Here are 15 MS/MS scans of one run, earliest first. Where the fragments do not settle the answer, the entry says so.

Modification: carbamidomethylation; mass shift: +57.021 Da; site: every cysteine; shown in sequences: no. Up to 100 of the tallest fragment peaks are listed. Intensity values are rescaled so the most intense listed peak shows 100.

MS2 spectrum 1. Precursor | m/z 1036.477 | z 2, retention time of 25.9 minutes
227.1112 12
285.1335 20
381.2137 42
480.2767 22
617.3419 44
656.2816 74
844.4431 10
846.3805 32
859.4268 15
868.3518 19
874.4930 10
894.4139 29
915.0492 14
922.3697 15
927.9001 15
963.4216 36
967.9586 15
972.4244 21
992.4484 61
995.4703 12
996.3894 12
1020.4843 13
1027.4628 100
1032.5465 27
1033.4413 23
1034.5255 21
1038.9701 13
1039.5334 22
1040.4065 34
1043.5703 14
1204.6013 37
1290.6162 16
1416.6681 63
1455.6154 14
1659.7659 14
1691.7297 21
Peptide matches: {"HFQNEPDGDGTSAVHVYAK": "99%"}
Mods: none; Monoisotopic mass: 2070.9395 Da
Labelled peaks: y3 at 381.2137, y4 at 480.2767, y5 at 617.3419, y8 at 874.4930, y10 at 1032.5465, y12 at 1204.6013, y14 at 1416.6681, y16 at 1659.7659, y17^2 at 894.4139, y18^2 at 967.9586, b2 at 285.1335, b5 at 656.2816, b7 at 868.3518, b9 at 1040.4065, b14 at 1455.6154, b16 at 1691.7297, b16^2 at 846.3805, b17^2 at 927.9001, b18^2 at 963.4216, precursor-H2O^2 at 1027.4628

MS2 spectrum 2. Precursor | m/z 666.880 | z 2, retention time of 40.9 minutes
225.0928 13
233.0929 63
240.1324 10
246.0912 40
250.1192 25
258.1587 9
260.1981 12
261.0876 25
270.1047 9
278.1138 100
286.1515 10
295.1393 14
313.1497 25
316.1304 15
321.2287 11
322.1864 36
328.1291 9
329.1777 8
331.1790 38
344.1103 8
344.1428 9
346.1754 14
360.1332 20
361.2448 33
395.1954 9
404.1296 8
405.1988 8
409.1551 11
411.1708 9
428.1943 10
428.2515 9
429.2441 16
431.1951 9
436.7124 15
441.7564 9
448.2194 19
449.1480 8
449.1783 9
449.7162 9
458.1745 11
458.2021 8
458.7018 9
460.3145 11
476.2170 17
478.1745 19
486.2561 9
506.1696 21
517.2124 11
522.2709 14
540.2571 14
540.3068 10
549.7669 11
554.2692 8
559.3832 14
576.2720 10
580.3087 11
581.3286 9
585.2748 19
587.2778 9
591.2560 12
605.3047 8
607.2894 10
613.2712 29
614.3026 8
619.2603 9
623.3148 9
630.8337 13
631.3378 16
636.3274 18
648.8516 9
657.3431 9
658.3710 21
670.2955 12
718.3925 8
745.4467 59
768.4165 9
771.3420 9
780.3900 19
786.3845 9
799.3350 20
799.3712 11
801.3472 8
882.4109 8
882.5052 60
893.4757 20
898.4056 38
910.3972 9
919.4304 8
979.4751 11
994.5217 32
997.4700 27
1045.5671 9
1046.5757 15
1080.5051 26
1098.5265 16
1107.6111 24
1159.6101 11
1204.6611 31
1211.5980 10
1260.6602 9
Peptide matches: {"KPLTLDVIYDR": "90%"}
Mods: none; Monoisotopic mass: 1331.7449 Da
Labelled peaks: y6 at 780.3900, y7 at 893.4757, y8 at 994.5217, y9 at 1107.6111, y10 at 1204.6611, b3-H2O at 321.2287, precursor-NH3^2 at 658.3710

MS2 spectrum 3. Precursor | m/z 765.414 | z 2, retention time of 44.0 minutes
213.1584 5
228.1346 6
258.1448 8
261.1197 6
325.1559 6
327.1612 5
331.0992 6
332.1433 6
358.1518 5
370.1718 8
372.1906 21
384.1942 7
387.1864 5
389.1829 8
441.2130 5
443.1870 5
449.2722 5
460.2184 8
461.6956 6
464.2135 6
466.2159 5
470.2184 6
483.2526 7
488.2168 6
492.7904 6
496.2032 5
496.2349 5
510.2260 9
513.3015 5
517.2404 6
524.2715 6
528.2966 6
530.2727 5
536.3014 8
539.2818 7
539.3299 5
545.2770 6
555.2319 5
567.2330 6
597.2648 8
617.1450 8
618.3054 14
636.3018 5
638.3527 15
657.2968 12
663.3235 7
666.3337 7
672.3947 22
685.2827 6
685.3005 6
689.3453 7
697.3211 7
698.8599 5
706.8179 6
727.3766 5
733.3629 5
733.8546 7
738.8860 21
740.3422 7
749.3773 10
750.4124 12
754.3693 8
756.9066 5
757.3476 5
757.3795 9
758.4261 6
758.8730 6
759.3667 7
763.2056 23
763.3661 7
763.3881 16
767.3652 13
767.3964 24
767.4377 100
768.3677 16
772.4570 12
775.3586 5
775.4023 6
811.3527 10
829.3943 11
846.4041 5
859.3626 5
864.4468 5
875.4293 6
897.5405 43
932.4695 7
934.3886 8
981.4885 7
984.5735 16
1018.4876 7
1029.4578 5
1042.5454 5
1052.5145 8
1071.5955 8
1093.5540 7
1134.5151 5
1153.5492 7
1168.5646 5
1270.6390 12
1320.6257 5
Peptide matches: {"(pyro)-QIFSSSPKPESVIK": "90%"}
Mods: cyclisation to pyroglutamate on the N-terminus; Monoisotopic mass: 1528.8137 Da
Labelled peaks: y6 at 672.3947, y8 at 897.5405, y8^2 at 449.2722, y9 at 984.5735, y9^2 at 492.7904, y10 at 1071.5955, y10^2 at 536.3014, b3 at 372.1906, b12 at 1270.6390, b4-H2O at 441.2130, b11-H2O at 1153.5492, precursor-NH3^2 at 756.9066

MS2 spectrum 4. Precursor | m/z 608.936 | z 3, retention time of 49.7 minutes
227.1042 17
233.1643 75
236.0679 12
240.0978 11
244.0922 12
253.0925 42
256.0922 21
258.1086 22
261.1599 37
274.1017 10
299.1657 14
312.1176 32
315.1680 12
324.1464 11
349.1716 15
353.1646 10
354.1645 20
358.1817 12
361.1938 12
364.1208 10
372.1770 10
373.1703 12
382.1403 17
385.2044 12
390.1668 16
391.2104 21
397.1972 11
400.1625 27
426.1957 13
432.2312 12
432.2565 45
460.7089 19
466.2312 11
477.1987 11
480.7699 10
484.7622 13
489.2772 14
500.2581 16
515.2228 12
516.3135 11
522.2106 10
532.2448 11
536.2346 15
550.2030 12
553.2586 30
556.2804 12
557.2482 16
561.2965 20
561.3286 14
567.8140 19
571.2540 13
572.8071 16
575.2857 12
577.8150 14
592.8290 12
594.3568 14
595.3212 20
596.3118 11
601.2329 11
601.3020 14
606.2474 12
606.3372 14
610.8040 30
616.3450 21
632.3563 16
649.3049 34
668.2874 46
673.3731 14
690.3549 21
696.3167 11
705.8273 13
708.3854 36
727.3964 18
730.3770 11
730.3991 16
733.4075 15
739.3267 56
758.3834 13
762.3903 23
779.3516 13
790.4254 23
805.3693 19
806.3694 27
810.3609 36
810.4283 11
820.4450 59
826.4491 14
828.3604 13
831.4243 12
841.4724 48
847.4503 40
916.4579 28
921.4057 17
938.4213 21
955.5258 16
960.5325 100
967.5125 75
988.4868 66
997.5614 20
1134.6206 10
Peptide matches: {"EAEELWEQAADNYEK": "90%"}
Mods: none; Monoisotopic mass: 1823.7850 Da
Labelled peaks: y4 at 553.2586, y5 at 668.2874, y6 at 739.3267, y7 at 810.3609, y8 at 938.4213, y4-NH3 at 536.2346, y8-H2O^2 at 460.7089, b3-H2O at 312.1176

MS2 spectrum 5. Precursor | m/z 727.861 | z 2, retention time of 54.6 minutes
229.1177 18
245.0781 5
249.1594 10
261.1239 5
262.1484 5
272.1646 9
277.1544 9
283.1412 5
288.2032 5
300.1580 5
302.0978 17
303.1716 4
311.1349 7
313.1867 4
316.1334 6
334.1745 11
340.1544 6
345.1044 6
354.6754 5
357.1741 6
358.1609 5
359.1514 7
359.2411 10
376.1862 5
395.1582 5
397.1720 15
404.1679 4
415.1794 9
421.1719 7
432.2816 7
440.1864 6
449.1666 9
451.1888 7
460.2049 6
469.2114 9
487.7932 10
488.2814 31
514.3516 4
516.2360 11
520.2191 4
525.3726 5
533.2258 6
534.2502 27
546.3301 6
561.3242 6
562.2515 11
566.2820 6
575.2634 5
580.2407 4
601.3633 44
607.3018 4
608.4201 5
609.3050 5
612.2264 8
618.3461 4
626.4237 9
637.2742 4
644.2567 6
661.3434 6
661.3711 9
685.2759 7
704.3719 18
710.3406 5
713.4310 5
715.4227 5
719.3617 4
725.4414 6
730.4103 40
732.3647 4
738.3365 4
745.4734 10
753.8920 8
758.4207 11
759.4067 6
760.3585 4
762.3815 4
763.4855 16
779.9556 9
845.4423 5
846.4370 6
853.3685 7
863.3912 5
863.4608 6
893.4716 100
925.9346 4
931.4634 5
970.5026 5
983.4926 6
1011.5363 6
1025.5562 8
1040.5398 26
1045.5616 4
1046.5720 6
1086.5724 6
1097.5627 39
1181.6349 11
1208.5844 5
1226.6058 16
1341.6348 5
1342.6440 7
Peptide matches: {"LDEGFYEIEAIR": "99%"}
Mods: none; Monoisotopic mass: 1453.7089 Da
Labelled peaks: y2 at 288.2032, y3 at 359.2411, y4 at 488.2814, y5 at 601.3633, y6 at 730.4103, y7 at 893.4716, y8 at 1040.5398, y9 at 1097.5627, y10 at 1226.6058, y11 at 1341.6348, b2 at 229.1177, b3 at 358.1609, b4 at 415.1794, b5 at 562.2515, y10-H2O at 1208.5844, b3-H2O at 340.1544, b4-H2O at 397.1720, DE internal at 245.0781, DEG internal at 302.0978, DEGF internal at 449.1666, y11 M+1 at 1342.6440

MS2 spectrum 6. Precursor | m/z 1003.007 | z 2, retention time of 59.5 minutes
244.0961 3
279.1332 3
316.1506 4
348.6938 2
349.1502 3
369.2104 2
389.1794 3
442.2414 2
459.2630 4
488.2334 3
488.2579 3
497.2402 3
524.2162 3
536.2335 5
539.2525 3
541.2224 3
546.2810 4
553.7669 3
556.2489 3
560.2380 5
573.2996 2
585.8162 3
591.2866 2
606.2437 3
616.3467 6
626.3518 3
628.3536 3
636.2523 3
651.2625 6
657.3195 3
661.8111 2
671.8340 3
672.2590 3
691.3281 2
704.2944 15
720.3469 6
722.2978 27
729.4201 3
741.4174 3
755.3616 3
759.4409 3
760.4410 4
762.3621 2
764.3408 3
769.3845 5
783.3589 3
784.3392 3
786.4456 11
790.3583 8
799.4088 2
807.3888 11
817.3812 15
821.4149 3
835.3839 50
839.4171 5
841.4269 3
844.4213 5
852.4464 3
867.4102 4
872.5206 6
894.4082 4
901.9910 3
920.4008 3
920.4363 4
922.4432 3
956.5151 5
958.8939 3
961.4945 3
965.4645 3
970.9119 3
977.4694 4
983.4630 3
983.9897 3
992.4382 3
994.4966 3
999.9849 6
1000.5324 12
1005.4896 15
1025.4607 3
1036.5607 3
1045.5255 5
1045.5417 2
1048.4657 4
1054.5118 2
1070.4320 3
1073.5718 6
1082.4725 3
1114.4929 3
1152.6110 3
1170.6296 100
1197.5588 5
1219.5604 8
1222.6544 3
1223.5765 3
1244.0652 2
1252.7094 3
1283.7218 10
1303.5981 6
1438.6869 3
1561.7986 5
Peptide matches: {"ALDGSDYLPGMVGLNNIQK": "90%"}
Mods: none; Monoisotopic mass: 2003.9986 Da
Labelled peaks: y5 at 616.3467, y6 at 729.4201, y7 at 786.4456, y10 at 1073.5718, y11 at 1170.6296, y11^2 at 585.8162, y12 at 1283.7218, y14 at 1561.7986, b7 at 722.2978, b8 at 835.3839, b12 at 1219.5604, y16-H2O^2 at 844.4213, b6-H2O at 541.2224, b7-H2O at 704.2944, b8-H2O at 817.3812, a8 at 807.3888, precursor-NH3^2 at 994.4966

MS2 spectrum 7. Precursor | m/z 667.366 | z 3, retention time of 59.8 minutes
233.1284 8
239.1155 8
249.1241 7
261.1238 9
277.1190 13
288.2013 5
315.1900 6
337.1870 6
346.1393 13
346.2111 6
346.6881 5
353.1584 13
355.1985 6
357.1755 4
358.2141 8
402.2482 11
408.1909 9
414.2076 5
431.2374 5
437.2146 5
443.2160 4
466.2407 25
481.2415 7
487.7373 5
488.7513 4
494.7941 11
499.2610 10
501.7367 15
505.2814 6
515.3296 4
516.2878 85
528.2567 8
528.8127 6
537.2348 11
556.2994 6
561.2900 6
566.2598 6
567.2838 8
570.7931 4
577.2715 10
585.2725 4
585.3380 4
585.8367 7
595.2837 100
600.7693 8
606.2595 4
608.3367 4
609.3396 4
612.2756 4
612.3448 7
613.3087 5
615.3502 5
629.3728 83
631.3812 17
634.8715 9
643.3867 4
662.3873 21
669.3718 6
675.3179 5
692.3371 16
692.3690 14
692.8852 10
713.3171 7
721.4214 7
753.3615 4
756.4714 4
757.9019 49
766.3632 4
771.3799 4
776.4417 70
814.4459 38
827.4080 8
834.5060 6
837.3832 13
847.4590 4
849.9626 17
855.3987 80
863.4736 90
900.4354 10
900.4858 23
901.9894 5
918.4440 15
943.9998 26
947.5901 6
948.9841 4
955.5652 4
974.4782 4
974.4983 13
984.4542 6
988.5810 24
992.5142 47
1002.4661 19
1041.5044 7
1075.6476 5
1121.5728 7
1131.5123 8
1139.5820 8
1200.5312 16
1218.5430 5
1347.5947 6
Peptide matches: {"LSTALMDVLGIEVETRPR": "90%"}
Mods: none; Monoisotopic mass: 1999.0772 Da
Labelled peaks: y10^2 at 585.3380, y11^2 at 634.8715, y13^2 at 757.9019, y14^2 at 814.4459, y15^2 at 849.9626, y16^2 at 900.4858, y17^2 at 943.9998, b4-H2O at 355.1985

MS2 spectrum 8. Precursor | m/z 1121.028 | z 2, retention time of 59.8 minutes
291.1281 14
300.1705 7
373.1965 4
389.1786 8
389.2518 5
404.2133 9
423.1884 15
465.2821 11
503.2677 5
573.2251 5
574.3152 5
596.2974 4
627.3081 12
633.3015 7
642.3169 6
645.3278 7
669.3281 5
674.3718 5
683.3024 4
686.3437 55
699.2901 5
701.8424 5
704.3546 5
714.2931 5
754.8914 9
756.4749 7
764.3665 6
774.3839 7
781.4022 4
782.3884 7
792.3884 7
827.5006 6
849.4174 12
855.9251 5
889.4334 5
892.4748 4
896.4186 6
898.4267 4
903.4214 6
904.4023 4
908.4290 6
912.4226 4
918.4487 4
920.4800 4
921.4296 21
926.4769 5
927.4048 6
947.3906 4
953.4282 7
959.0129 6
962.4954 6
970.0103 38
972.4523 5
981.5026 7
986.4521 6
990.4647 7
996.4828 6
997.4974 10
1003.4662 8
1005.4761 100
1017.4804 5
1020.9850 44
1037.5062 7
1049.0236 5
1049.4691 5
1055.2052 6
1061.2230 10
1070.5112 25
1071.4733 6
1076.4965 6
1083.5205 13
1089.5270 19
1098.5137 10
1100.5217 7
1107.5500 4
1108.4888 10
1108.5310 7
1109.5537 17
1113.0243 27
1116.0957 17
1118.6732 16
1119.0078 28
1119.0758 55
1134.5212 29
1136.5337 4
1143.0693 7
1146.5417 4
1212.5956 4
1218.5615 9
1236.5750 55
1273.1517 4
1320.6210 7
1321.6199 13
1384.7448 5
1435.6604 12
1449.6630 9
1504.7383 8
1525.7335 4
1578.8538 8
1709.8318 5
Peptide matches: {"EAPSFLFESVEPGSQMSSVGR": "99%"}
Mods: none; Monoisotopic mass: 2240.0419 Da
Labelled peaks: y7 at 764.3665, y9 at 908.4290, y10 at 1005.4761, y11 at 1134.5212, y13 at 1320.6210, y14 at 1449.6630, y16 at 1709.8318, y18^2 at 972.4523, y19^2 at 1020.9850, b6 at 645.3278, b7 at 792.3884, b8 at 921.4296, b10 at 1107.5500, b11 at 1236.5750, b6-H2O at 627.3081, b7-H2O at 774.3839, b8-H2O at 903.4214, b9-H2O at 990.4647, b10-H2O at 1089.5270, b11-H2O at 1218.5615

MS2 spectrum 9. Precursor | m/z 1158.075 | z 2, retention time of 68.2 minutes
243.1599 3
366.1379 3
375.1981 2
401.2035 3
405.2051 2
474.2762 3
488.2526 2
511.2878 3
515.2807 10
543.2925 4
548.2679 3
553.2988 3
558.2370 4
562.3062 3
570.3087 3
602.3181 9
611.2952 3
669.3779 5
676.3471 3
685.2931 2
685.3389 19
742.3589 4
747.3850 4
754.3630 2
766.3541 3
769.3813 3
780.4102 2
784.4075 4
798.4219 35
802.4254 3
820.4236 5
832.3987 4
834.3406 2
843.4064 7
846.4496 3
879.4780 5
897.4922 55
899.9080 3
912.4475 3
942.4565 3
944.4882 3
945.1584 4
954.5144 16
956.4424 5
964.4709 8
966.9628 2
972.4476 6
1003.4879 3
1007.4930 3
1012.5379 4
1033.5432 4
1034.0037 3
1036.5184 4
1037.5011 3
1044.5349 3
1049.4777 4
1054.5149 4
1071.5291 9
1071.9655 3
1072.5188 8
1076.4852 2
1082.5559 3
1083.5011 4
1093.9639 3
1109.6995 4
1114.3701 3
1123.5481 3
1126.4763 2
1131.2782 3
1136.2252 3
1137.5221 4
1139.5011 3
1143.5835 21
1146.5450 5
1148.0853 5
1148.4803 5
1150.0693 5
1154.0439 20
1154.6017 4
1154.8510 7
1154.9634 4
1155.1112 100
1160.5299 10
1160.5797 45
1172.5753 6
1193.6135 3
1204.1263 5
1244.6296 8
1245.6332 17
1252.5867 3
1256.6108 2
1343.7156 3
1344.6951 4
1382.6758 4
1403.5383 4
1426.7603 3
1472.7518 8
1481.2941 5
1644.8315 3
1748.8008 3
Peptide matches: {"IEEGIEATEVTPAEVAEQLMR": "90%"}
Mods: none; Monoisotopic mass: 2314.1362 Da
Labelled peaks: y5 at 676.3471, y6 at 747.3850, y7 at 846.4496, y10 at 1143.5835, y11 at 1244.6296, y12 at 1343.7156, y13 at 1472.7518, y15 at 1644.8315, b7 at 742.3589, b8 at 843.4064, b9 at 972.4476, b10 at 1071.5291, b11 at 1172.5753

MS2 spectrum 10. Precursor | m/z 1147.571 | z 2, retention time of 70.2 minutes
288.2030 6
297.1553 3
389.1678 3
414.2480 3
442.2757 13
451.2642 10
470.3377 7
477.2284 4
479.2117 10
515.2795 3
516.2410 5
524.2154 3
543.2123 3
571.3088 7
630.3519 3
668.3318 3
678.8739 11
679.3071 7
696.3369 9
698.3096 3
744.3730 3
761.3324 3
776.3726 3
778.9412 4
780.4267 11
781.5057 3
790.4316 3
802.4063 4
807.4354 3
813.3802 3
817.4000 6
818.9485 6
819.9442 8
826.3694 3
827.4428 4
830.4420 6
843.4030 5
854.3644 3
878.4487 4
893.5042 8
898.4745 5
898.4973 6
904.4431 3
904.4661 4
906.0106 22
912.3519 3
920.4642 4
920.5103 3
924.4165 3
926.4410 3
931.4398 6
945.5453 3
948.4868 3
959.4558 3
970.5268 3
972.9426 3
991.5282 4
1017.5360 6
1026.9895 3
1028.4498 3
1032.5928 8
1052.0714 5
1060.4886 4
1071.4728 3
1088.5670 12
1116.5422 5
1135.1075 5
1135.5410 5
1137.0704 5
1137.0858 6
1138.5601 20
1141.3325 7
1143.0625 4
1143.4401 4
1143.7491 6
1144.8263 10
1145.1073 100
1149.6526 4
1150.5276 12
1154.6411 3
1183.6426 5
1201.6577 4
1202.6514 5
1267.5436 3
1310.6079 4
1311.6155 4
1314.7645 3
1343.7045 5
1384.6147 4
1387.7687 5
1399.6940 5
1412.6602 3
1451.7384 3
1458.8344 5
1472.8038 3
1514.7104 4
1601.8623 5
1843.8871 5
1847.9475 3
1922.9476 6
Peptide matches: {"QIQYYFSDENLITDIYLR": "90%"}
Mods: none; Monoisotopic mass: 2293.1267 Da
Labelled peaks: y2 at 288.2030, y3 at 451.2642, y6 at 780.4267, y7 at 893.5042, y12 at 1451.7384, y16^2 at 1026.9895, b5 at 696.3369, b6 at 843.4030, b12 at 1514.7104, b15 at 1843.8871, b4-NH3 at 516.2410, b5-NH3 at 679.3071, b6-NH3 at 826.3694, b8-NH3 at 1028.4498, b11-NH3 at 1384.6147, precursor-H2O^2 at 1138.5601

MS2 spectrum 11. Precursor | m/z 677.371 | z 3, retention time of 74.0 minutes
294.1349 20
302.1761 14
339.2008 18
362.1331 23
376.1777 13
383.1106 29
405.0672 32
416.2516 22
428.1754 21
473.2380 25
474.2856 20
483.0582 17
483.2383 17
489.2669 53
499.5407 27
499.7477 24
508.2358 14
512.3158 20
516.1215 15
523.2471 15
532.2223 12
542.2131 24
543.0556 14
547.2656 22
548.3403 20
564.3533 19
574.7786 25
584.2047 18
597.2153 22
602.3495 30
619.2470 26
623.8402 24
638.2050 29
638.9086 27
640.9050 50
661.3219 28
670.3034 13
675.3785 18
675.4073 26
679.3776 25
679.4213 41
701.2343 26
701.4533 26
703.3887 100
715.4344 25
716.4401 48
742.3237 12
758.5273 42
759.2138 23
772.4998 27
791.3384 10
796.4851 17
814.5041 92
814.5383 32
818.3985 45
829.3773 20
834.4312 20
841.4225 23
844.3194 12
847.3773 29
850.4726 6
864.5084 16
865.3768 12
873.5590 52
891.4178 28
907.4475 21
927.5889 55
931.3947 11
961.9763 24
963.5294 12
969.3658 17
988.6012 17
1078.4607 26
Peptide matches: {"QSYGSNPLQQLVLIIGDGK": "90%"}
Mods: none; Monoisotopic mass: 2029.0844 Da
Labelled peaks: y5 at 489.2669, y6 at 602.3495, y7 at 715.4344, y8 at 814.5041, y9 at 927.5889, y8-H2O at 796.4851, b3-NH3 at 362.1331, b6-H2O at 619.2470, b8-H2O at 829.3773

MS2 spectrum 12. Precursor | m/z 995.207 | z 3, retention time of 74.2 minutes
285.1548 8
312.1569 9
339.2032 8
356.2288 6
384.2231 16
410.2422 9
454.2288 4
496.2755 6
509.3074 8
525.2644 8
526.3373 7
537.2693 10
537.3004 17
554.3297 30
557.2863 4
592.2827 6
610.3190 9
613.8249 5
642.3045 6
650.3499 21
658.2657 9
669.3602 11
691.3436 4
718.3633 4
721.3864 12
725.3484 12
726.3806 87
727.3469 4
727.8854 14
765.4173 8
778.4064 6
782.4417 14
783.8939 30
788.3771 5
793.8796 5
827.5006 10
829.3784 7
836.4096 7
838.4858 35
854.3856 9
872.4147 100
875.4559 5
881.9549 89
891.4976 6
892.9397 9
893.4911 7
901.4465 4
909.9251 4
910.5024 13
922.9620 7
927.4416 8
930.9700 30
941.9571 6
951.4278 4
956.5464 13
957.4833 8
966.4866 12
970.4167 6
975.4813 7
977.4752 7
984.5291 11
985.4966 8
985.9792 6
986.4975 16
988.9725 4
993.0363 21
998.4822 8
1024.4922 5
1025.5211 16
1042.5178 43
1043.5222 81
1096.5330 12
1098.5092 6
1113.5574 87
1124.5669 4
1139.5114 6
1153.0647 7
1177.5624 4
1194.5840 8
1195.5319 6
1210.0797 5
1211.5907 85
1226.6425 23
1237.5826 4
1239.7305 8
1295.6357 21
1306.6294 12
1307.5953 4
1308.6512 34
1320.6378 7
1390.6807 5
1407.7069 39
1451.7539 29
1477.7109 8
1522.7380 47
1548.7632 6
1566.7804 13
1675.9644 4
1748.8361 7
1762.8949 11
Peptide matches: {"HLDISNNNISSLPPELGLLEPTLEVLR": "60%"}
Labelled peaks: y7 at 827.5006, y8 at 956.5464, y11 at 1239.7305, y15 at 1675.9644, y15^2 at 838.4858, b12 at 1308.6512, b11-H2O at 1177.5624, b17-NH3^2 at 892.9397

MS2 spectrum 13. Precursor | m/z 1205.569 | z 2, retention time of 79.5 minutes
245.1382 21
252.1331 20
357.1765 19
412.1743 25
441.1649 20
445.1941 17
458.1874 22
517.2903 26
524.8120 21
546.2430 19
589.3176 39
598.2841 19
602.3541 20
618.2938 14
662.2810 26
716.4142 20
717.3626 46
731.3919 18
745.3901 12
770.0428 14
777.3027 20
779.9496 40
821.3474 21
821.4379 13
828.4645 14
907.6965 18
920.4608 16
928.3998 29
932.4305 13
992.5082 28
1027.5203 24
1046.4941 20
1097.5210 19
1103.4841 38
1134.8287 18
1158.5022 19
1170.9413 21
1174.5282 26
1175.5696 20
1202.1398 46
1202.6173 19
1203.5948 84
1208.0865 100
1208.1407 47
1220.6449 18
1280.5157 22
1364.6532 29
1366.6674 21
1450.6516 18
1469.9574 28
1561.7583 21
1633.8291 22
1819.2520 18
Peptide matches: {"GGGDFIDDGLVGSFENIEAGWVR": "90%"}
Mods: none; Monoisotopic mass: 2409.1237 Da
Labelled peaks: y4 at 517.2903, y6 at 717.3626, y12 at 1364.6532, y15 at 1633.8291, y17^2 at 932.4305, b7 at 662.2810, b8 at 777.3027, b11 at 1046.4941, b12 at 1103.4841, y10-H2O at 1202.6173, y10-NH3 at 1203.5948, ENI internal at 357.1765

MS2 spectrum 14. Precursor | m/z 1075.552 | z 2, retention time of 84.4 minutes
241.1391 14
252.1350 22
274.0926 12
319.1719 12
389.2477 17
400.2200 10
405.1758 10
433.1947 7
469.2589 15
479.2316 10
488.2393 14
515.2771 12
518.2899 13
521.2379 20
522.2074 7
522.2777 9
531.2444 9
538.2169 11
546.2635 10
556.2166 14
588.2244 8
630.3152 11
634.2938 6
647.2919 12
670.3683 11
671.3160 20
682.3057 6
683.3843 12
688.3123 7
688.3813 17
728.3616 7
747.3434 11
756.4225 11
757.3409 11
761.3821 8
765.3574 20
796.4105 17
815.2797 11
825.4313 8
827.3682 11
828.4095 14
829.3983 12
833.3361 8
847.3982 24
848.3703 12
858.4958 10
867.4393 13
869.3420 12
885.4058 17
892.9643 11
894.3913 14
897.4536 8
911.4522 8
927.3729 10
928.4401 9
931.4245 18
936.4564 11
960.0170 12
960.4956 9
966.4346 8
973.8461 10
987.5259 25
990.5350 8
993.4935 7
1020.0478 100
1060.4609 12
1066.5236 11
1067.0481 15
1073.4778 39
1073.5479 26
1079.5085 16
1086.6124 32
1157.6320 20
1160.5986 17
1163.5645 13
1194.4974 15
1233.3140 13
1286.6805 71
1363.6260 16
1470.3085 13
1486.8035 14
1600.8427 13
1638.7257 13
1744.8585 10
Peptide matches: {"TMVFANTVEAVEAVADILEK": "99%"}
Mods: none; Monoisotopic mass: 2149.0977 Da
Labelled peaks: y6 at 688.3813, y8 at 858.4958, y9 at 987.5259, y10 at 1086.6124, y11 at 1157.6320, y12 at 1286.6805, y14 at 1486.8035, y15 at 1600.8427, b4 at 479.2316, b7 at 765.3574, b11 at 1163.5645, y6-H2O at 670.3683, b6-NH3 at 647.2919, b7-H2O at 747.3434, b8-NH3 at 847.3982, b17-NH3 at 1744.8585, precursor-NH3^2 at 1067.0481

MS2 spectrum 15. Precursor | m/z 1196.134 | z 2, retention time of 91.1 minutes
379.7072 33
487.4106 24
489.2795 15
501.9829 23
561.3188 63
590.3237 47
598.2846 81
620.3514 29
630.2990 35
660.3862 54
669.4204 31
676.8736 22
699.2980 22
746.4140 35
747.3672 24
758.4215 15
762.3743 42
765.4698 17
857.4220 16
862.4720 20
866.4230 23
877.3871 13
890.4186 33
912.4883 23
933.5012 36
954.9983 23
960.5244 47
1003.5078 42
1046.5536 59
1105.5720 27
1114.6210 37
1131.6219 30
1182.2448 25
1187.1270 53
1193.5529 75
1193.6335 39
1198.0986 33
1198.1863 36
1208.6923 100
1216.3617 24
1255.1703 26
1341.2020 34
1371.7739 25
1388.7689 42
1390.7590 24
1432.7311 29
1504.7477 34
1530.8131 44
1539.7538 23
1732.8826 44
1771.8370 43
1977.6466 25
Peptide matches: {"LYEGLADQLTDIVVNSVLCIR": "90%"}
Mods: only the fixed ones; Monoisotopic mass: 2390.2515 Da
Labelled peaks: y4 at 561.3188, y5 at 660.3862, y8 at 960.5244, y12 at 1388.7689, b7 at 762.3743, b8 at 890.4186, b9 at 1003.5078, b14 at 1530.8131, precursor-H2O^2 at 1187.1270

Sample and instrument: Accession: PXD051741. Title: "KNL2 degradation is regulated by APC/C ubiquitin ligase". Sample organism: Arabidopsis thaliana. Experimental condition: extract: IgG bead affinity purification, in-gel tryptic digest. Enzyme: trypsin. Analysis was carried out on maXis.